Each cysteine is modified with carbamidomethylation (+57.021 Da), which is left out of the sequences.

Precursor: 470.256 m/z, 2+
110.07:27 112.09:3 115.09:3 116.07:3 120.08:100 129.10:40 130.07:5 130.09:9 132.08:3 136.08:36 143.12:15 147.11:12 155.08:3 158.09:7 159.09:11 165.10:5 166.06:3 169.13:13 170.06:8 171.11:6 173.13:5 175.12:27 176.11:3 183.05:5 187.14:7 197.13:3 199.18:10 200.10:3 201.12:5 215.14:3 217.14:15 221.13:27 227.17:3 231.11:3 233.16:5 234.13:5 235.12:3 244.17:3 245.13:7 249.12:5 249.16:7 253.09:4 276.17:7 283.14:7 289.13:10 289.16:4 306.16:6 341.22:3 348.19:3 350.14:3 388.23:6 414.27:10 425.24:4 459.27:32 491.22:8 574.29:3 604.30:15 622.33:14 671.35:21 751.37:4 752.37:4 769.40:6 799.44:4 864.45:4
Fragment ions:
- imm R-NH3, 112.09
- imm F, 120.08
- imm Y, 136.08
- a(2), 143.12
- y(1)-NH3, 158.09
- b(2), 171.11
- y(1), 175.12
- y(3), 289.16
- y(4), 388.23
- y(5), 459.27
- y(6), 622.33
- y(7)-NH3, 752.37
- y(7), 769.40
Rank 1: GLFYAVGGR
Reliability: 99%
Modifications: none; Theoretical neutral mass: 938.4974 Da; Share of listed intensity explained: 40%; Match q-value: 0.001; Neutral mass: 938.497 Da; Order not fixed by the main ion series: G1-L2

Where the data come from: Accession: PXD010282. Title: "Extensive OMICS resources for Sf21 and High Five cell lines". Species in the dataset: Spodoptera frugiperda and Trichoplusia ni. Conditions of this sample: strain: Sf21; material: cells; extract: tryptic peptides, high pH reversed-phase prefractionated; method: MaxQuant Andromeda peak list, HCD FTMS. Digest: trypsin. These are deconvoluted peaks, so an ion of higher charge, the precursor included, can appear at its 1+ m/z.